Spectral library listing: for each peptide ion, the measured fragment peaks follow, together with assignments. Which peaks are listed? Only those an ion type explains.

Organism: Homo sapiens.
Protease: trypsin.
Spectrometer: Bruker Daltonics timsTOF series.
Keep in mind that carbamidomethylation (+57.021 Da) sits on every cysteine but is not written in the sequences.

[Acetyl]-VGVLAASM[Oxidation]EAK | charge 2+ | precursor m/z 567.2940
> 181.096; 3% <b2-H2O>
> 298.174; 35% <b3>
> 393.240; 4% <b4-H2O>
> 411.258; 18% <b4>
> 430.225; 5% <y4-CH4SO>
> 464.282; 4% <b5-H2O>
> 494.223; 10% <y4>
> 517.259; 3% <y5-CH4SO>
> 558.293; 3% <parent-H2O²⁺>
> 581.253; 20% <y5>
> 588.293; 15% <y6-CH4SO>
> 652.290; 43% <y6>
> 659.333; 26% <y7-CH4SO>
> 723.330; 100% <y7>
> 772.415; 23% <y8-CH4SO>
> 836.409; 46% <y8>
> 935.478; 6% <y9>
> 992.502; 12% <y10>
Chance of being right: 85%

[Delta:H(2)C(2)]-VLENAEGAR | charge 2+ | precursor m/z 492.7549
> 239.178; 5% <b2>
> 303.175; 5% <y3>
> 315.127; 3% <int(ENA)>
> 482.261; 4% <b4>
> 486.228; 6% <y5-NH3>
> 503.255; 20% <y5>
> 600.266; 4% <y6-NH3>
> 617.297; 56% <y6>
> 728.320; 3% <y7-H2O>
> 729.305; 9% <y7-NH3>
> 746.337; 100% <y7>
> 859.426; 8% <y8>
Chance of being right: 85%